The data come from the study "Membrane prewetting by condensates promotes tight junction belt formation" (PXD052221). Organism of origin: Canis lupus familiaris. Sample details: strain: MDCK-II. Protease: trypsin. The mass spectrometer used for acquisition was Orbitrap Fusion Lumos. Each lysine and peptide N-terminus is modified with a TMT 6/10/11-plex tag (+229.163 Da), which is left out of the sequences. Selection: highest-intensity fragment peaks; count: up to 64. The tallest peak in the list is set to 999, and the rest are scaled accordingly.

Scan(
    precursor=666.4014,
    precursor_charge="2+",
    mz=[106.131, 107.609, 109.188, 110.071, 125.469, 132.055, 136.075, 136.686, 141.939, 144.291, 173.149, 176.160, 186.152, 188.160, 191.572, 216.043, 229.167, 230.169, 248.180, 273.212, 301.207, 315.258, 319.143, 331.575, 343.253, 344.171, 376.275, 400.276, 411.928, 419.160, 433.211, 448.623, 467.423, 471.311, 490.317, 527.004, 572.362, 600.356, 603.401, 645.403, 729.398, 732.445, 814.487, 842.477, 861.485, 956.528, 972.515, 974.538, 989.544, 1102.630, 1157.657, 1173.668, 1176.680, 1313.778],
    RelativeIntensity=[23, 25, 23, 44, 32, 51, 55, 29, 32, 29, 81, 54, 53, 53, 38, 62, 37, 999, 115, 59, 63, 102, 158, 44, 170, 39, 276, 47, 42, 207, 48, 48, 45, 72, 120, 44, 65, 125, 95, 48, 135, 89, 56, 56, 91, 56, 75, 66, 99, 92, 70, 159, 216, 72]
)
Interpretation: IQEELNK
How sure: 75%
Also possible: LQEELNK (25%)
Precursor neutral mass: 1330.788 Da
What each peak is (best match): 230.169 -> intact tag; 376.275 -> y1; 343.253 -> b1; 729.398 -> b4; 600.356 -> b3; 490.317 -> y2; 315.258 -> a1; 989.544 -> y6; 603.401 -> y3; 861.485 -> y5; 732.445 -> y4; 972.515 -> y6-17; 471.311 -> b2; 572.362 -> a3; 842.477 -> b5; 956.528 -> b6; 814.487 -> a5